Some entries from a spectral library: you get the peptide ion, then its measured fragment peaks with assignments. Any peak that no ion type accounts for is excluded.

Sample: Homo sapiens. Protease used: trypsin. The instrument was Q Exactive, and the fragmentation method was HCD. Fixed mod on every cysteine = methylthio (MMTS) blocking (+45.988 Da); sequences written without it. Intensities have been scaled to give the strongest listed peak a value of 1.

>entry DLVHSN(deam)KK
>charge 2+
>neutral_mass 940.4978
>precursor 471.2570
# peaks
72.082 [0.55](imm. V) 84.082 [0.85](imm. K-NH3) 86.097 [0.12](imm. L/I) 88.040 [0.03](a1) 101.108 [0.08](imm. K)
110.072 [0.75](imm. H) 129.103 [1.00](y1-H2O) 130.087 [0.49](y1-NH3) 147.113 [0.94](y1) 201.123 [0.96](a2)
225.099 [0.10](int(HS)) 229.119 [1.00](b2) 237.135 [0.12](int(VH)) 257.198 [0.07](y2-H2O) 275.208 [0.64](y2)
298.662 [0.11](y5-H2O 2+) 307.667 [0.31](y5 2+) 310.176 [0.03](b3-H2O) 322.116 [0.03](int(HSN(deam)-H2O)) 328.188 [0.04](b3)
331.162 [0.08](int(SN(deam)K)) 340.125 [0.28](int(HSN(deam))) 348.195 [0.15](y6-H2O 2+) 357.201 [0.35](y6 2+) 390.234 [0.15](y3)
413.744 [0.12](y7 2+) 437.251 [0.07](a4) 439.194 [0.11](int(VHSN(deam))) 459.256 [0.04](y4-H2O) 462.250 [0.35](precursor-H2O 2+)
465.247 [0.23](b4) 468.220 [0.12](int(HSN(deam)K)) 477.268 [0.35](y4) 552.276 [0.16](b5) 596.320 [0.17](y5-H2O)
614.326 [0.57](y5) 649.295 [0.04](b6-H2O) 667.305 [0.34](b6) 713.395 [0.32](y6) 795.395 [0.12](b7)
Certainty: firm

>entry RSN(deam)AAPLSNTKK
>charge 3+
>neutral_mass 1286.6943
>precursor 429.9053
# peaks
129.102 [0.19](y1-H2O) 130.086 [0.06](y1-NH3) 147.113 [0.09](y1) 244.140 [0.03](b2) 251.124 [0.03](b5 2+)
275.208 [0.03](y2) 289.168 [0.03](y5 2+) 299.651 [0.13](b6 2+) 303.129 [0.03](int(SNT)) 359.167 [0.29](b3)
376.253 [0.03](y3) 385.232 [0.05](y7-H2O 2+) 394.237 [0.41](y7 2+) 416.212 [0.02](int(LSNT)) 473.247 [0.19](a5)
490.298 [0.07](y4) 501.241 [1.00](b5) 559.316 [0.03](y5-H2O) 560.309 [0.03](y5-NH3) 577.330 [0.43](y5)
641.358 [0.05](int(PLSNTK)) 672.401 [0.02](y6-H2O) 690.414 [0.21](y6) 711.374 [0.02](b7) 769.452 [0.01](y7-H2O)
787.466 [0.25](y7)
Certainty: firm